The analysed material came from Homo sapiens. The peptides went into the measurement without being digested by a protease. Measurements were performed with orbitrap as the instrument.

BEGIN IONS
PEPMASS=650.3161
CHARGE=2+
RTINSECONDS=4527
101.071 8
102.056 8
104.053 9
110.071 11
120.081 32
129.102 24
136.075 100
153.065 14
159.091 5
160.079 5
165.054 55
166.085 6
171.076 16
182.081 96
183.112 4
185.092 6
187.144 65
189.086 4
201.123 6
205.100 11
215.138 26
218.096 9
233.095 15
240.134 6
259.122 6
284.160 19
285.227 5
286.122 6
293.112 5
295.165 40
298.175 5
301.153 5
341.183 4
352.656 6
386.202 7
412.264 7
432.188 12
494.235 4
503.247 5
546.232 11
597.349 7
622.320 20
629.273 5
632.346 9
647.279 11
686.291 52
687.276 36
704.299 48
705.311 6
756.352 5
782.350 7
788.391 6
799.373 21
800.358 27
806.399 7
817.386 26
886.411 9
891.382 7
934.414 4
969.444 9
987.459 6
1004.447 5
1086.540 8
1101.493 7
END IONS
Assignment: MTAQNTGISTLY
Probability: 99%
Modifications: none | Chemical formula: C55H90N14O20S | Calculated mass: 1298.6177 Da | Precursor error: -0.0 ppm | Matched intensity: 65% | Organism: Homo sapiens
Assigned peaks:
imm(Y) 136.075
y1 182.081
internal-TL-CO 187.144
b7-H2O 686.291
b7 704.299
y2 295.165
b7-NH3 687.276
b8-NH3 800.358
internal-TL 215.138
b8 817.386
b8-H2O 799.373
internal-ST-H2O 171.076
b2 233.095
b4 432.188
b6 647.279
a2 205.100
b5 546.232
imm(M) 104.053
b9-H2O 886.411
imm(Q) 101.071
internal-NTGI 386.202
b10-H2O 987.459
b3-H2O 286.122
internal-IS 201.123
b6-H2O 629.273
internal-IS-H2O 183.112
internal-ST 189.086